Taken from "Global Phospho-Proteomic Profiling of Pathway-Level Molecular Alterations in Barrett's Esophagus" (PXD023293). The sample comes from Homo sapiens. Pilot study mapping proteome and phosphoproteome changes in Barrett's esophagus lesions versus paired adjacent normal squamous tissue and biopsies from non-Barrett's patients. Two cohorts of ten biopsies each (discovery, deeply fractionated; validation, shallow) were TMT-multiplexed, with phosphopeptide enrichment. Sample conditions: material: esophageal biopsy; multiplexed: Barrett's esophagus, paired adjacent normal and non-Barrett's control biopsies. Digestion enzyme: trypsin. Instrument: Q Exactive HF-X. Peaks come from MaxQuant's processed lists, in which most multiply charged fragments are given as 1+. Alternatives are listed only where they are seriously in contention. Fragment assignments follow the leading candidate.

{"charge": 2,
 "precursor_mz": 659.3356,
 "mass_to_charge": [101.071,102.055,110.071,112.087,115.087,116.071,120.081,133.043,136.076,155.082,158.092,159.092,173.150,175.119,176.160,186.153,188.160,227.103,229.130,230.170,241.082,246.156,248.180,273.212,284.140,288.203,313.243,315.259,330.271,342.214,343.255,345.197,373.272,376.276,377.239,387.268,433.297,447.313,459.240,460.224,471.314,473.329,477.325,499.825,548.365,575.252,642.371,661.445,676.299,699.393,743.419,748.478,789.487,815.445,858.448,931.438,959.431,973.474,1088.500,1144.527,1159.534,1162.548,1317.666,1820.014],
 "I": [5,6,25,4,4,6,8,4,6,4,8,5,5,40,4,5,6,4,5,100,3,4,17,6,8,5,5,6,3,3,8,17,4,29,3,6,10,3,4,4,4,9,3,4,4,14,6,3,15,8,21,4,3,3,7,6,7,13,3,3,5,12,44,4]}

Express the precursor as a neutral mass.
Taking the proton mass 1.00728 off the m/z and then multiplying by 2 gives 1316.657 Da.

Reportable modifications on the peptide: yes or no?
Yep: a TMT 6/10/11-plex tag on the N-terminus and deamidation on N1.

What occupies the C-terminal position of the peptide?
Arginine, i.e. R.

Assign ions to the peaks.
  112.087 immonium R-NH3
  158.092 y1-NH3
  159.092 immonium W
  175.119 y1
  229.130 y2-NH3
  230.170 intact tag
  246.156 y2
  342.214 y3-NH3
  345.197 b1
  460.224 b2
  575.252 b3
  642.371 y5
  676.299 b4
  743.419 y6
  858.448 y7
  931.438 a6
  959.431 b6
  973.474 y8
  1317.666 prec

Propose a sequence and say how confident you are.
(+229.16)-N(+0.98)DDTPWIAR (99%)